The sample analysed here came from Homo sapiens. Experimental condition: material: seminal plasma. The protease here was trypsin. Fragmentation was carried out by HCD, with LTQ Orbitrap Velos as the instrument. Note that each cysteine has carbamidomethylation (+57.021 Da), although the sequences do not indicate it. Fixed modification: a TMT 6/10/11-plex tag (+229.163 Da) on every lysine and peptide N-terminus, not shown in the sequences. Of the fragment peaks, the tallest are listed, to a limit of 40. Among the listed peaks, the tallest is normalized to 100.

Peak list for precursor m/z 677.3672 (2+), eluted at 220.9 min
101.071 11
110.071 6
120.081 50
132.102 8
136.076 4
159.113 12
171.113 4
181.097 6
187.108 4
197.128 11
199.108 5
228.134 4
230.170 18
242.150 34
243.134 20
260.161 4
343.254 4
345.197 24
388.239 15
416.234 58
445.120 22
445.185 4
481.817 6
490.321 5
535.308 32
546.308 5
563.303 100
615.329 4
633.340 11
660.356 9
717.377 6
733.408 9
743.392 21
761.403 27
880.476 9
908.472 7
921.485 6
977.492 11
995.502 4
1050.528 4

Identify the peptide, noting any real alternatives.
1. DAFPTFSVQL - confident

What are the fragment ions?
b3 at 563.303 | b2 at 416.234 | imm F at 120.081 | y2-H2O at 242.150 | a3 at 535.308 | b5 at 761.403 | b1 at 345.197 | b5-H2O at 743.392 | y2-NH3 at 243.134 | cleaved tag at 230.170 | a2 at 388.239 | int SV-CO at 159.113 | b7-H2O at 977.492 | imm Q at 101.071 | b4 at 660.356 | a5 at 733.408 | a6 at 880.476 | y1 at 132.102 | b6 at 908.472 | int PT-H2O at 181.097 | int PT at 199.108 | y2 at 260.161 | int VQ at 228.134 | int SV at 187.108 | b7 at 995.502 | int PT-CO at 171.113

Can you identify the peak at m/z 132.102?
Peak at m/z 132.102, assigned y1: the last residue (L), charge 1+.

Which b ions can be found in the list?
b1, b2, b3, b4, b5, b6 and b7.

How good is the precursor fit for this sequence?
Using the theoretical m/z of 677.3662, one obtains an error of +1.4 ppm.

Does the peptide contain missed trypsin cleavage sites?
None.